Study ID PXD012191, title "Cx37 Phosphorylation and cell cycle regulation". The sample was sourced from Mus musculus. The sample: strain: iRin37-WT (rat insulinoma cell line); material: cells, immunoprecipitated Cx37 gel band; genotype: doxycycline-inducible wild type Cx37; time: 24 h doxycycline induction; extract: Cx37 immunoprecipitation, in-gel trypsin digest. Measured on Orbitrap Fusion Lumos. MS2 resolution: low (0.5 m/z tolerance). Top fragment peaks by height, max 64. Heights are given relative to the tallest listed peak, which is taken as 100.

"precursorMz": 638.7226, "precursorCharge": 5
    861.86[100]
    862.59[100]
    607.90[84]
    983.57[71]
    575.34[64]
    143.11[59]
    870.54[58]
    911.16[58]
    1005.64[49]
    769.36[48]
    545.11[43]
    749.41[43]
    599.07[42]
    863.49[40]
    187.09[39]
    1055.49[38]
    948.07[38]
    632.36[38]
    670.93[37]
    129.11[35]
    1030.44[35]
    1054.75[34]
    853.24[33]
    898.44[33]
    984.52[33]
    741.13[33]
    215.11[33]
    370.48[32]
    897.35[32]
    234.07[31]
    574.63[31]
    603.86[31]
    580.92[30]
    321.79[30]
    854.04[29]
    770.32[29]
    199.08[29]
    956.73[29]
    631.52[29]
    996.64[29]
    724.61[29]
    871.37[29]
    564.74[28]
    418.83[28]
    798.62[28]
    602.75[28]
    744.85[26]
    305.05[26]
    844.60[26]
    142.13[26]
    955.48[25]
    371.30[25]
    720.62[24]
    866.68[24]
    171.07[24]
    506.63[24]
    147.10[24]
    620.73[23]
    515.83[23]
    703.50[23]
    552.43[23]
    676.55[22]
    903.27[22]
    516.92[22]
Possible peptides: unassigned
Precursor neutral mass: 3188.577 Da